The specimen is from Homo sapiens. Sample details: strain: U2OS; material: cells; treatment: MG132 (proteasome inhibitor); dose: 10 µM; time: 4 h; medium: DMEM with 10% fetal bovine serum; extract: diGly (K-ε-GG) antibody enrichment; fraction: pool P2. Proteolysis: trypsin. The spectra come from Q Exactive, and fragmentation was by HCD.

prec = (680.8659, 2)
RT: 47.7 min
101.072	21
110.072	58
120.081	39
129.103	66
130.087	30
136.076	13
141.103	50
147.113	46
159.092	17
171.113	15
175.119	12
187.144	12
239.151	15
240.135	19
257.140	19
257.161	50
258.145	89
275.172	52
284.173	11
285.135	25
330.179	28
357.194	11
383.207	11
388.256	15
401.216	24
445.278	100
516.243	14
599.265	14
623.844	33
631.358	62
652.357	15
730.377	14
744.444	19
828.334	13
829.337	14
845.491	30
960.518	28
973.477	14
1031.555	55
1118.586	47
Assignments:
  147.113 y1 +K
  275.172 y2 +Q
  388.256 y3 +I
  445.278 y4 +G
  631.358 y5 +W
  744.444 y6 +L
  845.491 y7 +T
  960.518 y8 +D
  1031.555 y9 +A
  1118.586 y10 +S
  330.179 b2 +K[GG]S
  401.216 b3 +A
  516.243 b4 +D
  730.377 b6 +TL
  973.477 b8 +WG
  129.103 y1-H2O
  130.087 y1-NH3
  257.161 y2-H2O
  258.145 y2-NH3
  383.207 b3-H2O
  171.113 int. GI
  357.194 int. LWG
  101.072 Q immonium
  159.092 W immonium
Proposed peptides:
* K[GG]SADTLWGIQK | confident, 99%
Modified residues: a diglycine remnant of ubiquitin on K1 | Elemental formula: C60H97N17O19 | Theoretical neutral mass: 1359.7147 Da | Error: +1.9 ppm | Matched intensity: 70% | Cleavages seen: 10 of 10 | Source protein: L-lactate dehydrogenase A chain (LDHA, P00338) | Location: 318-328